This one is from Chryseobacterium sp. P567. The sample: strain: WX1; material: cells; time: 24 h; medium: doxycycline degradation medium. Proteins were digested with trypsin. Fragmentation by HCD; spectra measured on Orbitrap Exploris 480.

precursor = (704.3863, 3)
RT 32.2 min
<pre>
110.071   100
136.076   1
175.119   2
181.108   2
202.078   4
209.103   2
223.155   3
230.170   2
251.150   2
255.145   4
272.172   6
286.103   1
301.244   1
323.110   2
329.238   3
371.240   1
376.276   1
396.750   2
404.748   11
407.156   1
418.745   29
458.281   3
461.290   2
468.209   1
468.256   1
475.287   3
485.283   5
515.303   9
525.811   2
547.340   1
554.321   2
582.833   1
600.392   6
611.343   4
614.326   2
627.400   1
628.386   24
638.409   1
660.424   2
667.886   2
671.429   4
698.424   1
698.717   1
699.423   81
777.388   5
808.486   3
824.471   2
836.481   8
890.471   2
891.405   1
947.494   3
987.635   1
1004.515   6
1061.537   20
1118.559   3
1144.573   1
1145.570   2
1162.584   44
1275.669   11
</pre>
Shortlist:
#1 (+229.16)-VEGIAHITGGGLYENVPR [0.99]
Intensity explained: 92%
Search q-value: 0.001
Protein: Phosphoribosylformylglycinamidine cyclo-ligase (purM, A0A411DLZ8)
Protein positions: 232-249
Neutral mass: 2110.137 Da
Residues the ladder does not order: none
Identified fragments:
110.071: imm(H)
699.423: b5
1162.584: y11
418.745: b6++
628.386: b4
1061.537: y10
1275.669: y12
515.303: b3
836.481: b6
600.392: a4
272.172: y2
1004.515: y9
485.283: y4
777.388: y6
255.145: y2-NH3
611.343: b11++
671.429: a5
223.155: HI-CO internal
947.494: y8
475.287: b7++
458.281: b2
808.486: a6
329.238: b1
181.108: AH-CO internal
614.326: y5
525.811: b8++
230.170: whole tag
251.150: HI internal
209.103: AH internal
554.321: b9++
890.471: y7
667.886: b12++
1145.570: y11-H2O M+1
175.119: y1
1144.573: y11-H2O
698.717: precursor-NH3+++
582.833: b10++
136.076: imm(Y)
371.240: y3
407.156: YEN internal
301.244: a1
468.256: y4-NH3